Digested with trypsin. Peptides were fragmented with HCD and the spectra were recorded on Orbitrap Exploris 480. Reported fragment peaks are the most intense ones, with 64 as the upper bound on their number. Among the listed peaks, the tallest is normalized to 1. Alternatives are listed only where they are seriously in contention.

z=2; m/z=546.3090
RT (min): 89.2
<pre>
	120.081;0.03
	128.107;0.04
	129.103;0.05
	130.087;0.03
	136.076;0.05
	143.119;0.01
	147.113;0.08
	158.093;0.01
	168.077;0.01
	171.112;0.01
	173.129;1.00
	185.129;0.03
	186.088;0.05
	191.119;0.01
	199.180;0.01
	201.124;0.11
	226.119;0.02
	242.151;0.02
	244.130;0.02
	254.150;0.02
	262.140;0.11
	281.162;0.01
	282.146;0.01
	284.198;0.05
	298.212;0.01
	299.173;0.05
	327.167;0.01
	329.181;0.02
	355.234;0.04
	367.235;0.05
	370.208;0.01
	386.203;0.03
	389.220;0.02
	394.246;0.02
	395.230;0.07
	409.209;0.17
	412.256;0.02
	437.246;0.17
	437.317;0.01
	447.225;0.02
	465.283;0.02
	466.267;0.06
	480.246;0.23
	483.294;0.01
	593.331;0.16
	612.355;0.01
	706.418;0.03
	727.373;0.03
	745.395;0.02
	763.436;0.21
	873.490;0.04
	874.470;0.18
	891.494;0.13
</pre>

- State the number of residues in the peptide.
  It contains 10 residues.

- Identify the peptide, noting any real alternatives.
  SIQGILAFDK
Conf.: confident

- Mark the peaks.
  173.13 = a2 | 480.25 = y4 | 763.44 = y7 | 874.47 = y8-NH3 | 409.21 = y3 | 437.25 = y8-H2O²⁺ | 593.33 = y5 | 891.49 = y8 | 262.14 = y2 | 201.12 = b2 | 147.11 = y1 | 299.17 = internal-IQG | 284.20 = internal-GIL | 186.09 = internal-QG | 129.10 = y1-H2O | 355.23 = internal-GILA | 873.49 = y8-H2O | 706.42 = y6 | 185.13 = internal-LA | 120.08 = immonium F | 130.09 = y1-NH3 | 386.20 = b4 | 242.15 = internal-IQ | 329.18 = b3 | 412.26 = internal-IQGI | 244.13 = y2-H2O | 447.23 = internal-LAFD | 158.09 = internal-QG-CO | 143.12 = internal-GI-CO | 171.11 = internal-GI | 298.21 = internal-ILA